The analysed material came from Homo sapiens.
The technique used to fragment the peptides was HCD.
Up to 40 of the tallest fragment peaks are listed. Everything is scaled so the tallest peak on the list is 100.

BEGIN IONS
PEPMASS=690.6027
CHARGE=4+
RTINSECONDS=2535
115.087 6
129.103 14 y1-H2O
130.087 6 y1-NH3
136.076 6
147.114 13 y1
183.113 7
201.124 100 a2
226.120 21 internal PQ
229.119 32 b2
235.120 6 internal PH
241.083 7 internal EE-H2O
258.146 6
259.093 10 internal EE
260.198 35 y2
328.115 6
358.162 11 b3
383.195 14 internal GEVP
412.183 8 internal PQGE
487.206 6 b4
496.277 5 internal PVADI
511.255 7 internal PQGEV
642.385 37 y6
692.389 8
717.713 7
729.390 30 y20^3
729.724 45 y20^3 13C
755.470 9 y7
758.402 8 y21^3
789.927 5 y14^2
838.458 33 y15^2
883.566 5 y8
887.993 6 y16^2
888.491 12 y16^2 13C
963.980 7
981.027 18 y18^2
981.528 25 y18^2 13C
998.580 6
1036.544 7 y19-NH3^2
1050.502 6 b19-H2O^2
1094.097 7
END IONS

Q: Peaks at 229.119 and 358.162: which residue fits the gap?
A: The distance between the peaks is 129.043, which fits the residue mass of glutamate (E), 129.043.

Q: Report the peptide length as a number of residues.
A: The peptide is 25 residues long.

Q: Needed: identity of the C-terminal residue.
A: Residue: lysine (K).

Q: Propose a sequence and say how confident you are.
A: DLEESPQGEVPHDSLQDKLPVADIK (confident)